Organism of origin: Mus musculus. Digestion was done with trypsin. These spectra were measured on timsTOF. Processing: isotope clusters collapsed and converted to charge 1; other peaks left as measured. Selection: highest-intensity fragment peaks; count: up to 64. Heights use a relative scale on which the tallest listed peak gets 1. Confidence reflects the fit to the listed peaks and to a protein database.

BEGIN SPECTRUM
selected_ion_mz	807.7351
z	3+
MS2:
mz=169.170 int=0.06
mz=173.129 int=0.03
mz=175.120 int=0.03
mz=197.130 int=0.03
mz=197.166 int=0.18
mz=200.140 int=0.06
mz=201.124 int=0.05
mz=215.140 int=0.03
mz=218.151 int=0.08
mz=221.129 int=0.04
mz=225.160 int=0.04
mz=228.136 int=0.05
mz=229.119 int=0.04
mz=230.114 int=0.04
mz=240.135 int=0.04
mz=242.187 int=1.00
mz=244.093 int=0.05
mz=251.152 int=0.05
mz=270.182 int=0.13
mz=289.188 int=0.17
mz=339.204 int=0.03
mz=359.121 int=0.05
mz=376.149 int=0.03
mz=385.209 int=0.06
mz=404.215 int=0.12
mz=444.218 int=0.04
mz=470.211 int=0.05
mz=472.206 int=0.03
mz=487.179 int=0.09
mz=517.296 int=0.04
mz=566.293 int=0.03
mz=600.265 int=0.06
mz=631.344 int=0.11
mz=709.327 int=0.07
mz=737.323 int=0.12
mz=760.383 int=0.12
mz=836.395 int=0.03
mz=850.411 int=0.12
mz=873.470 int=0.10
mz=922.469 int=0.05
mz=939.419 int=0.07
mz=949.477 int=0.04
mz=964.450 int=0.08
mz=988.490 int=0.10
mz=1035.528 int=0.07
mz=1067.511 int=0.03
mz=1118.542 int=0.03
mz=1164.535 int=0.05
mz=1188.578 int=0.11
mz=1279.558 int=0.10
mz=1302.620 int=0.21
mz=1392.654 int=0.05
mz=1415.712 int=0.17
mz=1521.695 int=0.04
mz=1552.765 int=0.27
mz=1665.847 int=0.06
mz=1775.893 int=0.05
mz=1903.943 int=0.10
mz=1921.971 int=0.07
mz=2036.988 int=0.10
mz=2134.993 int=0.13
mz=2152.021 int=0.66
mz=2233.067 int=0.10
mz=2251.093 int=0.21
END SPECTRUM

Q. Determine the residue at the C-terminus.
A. Lysine (K).

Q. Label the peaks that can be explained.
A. 218.151 (y2 +AK), 289.188 (y3 +A), 404.215 (y4 +D), 517.296 (y5 +L), 631.344 (y6 +N), 760.383 (y7 +E), 873.470 (y8 +I), 988.490 (y9 +D), 1188.578 (y11 +AE), 1302.620 (y12 +N), 1415.712 (y13 +L), 1552.765 (y14 +H), 1665.847 (y15 +L), 1921.971 (y17 +QQ), 2036.988 (y18 +D), 2152.021 (y19 +D), 2251.093 (y20 +V), 270.182 (b2 +(+57.02)-LV), 385.209 (b3 +D), 200.140 (y2-H2O), 201.124 (y2-NH3), 1775.893 (y16-H2O), 1903.943 (y17-H2O), 2134.993 (y19-NH3), 1067.511 (y19-H2O 2+), 2233.067 (y20-H2O), 242.187 (a2), 228.136 (internal LN), 229.119 (internal DI), 244.093 (internal DQ), 251.152 (internal LH), 359.121 (internal DDQ), 472.206 (internal DIEN), 487.179 (internal DDQQ)

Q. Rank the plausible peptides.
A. (+57.02)-LVDDQQLHLNAEDIENLDAAK
Match confidence: highly likely, 85%

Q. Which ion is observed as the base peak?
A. You are looking at a2 at m/z 242.187, which corresponds to the first 2 residues (LV), charge 1+, minus CO.

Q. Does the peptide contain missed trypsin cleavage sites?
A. There are none.

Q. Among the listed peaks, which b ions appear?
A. b2 and b3.

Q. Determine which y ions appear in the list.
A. y2, y3, y4, y5, y6, y7, y8, y9, y11, y12, y13, y14, y15, y17, y18, y19 and y20.